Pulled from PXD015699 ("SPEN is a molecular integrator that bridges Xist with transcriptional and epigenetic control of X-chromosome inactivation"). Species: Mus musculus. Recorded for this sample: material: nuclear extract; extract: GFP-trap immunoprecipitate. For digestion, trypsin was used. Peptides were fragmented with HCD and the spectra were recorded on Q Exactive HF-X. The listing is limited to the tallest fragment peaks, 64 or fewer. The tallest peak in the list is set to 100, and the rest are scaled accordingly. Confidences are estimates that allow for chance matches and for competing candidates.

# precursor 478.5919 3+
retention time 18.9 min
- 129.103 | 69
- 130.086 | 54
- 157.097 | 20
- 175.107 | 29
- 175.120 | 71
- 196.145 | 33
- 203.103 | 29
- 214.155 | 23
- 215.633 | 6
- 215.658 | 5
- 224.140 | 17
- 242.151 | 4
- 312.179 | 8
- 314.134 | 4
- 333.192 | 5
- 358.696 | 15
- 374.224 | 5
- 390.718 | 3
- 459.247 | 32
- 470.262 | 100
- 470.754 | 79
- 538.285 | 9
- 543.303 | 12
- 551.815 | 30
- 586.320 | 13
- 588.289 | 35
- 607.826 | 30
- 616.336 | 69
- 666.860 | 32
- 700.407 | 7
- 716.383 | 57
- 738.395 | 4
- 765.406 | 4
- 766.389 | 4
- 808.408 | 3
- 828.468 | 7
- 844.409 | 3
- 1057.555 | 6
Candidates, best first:
1. TTEQQVRPYRR: 0.99
Mods: none; Calculated monoisotopic mass: 1432.7535 Da; Share of listed intensity explained: 33%; From protein: Protein BEX4 (Bex4, Q9CWT2); Protein positions: 92-102; Organism: Mus musculus
Annotation: 175.107 -> a2 | 175.120 -> y1 | 203.103 -> b2 | 314.134 -> b3-H2O | 374.224 -> y5²⁺ | 543.303 -> y8-NH3²⁺ | 551.815 -> y8²⁺ | 607.826 -> y9-NH3²⁺ | 616.336 -> y9²⁺ | 666.860 -> y10²⁺